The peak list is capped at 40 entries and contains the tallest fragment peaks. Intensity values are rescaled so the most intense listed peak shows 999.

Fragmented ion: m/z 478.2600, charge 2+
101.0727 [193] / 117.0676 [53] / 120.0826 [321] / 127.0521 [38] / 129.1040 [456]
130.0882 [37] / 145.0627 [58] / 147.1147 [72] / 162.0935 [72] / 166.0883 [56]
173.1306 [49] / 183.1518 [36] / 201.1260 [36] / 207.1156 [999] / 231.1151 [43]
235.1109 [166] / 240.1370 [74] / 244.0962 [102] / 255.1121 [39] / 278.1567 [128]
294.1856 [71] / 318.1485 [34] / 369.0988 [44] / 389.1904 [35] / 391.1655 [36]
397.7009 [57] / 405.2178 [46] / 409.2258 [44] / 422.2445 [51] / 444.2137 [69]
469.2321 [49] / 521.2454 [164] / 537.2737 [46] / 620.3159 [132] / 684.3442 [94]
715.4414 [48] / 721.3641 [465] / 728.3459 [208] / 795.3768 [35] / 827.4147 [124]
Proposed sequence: KVGFDSFR [90%]
PTMs: none
Molecular formula: C44H66N12O12
Calculated monoisotopic mass: 954.4923 Da
Precursor mass error: +13.7 ppm
Bonds covered: 3 of 7
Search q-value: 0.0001
Measured neutral mass: 954.505 Da
What each peak is: 120.0826 (imm. F); 409.2258 (y3); 728.3459 (y6); 827.4147 (y7)

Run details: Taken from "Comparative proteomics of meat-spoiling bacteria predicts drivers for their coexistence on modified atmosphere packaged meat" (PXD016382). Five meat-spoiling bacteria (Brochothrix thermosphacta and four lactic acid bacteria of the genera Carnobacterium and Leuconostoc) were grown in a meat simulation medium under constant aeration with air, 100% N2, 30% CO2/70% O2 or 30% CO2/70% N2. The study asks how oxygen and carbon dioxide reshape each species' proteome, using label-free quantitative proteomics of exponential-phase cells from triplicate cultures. Sample details: material: bacterial cells; medium: meat simulation medium; time: exponential growth phase. The sample was digested using trypsin. The spectra come from Q Exactive HF-X, and fragmentation was by HCD.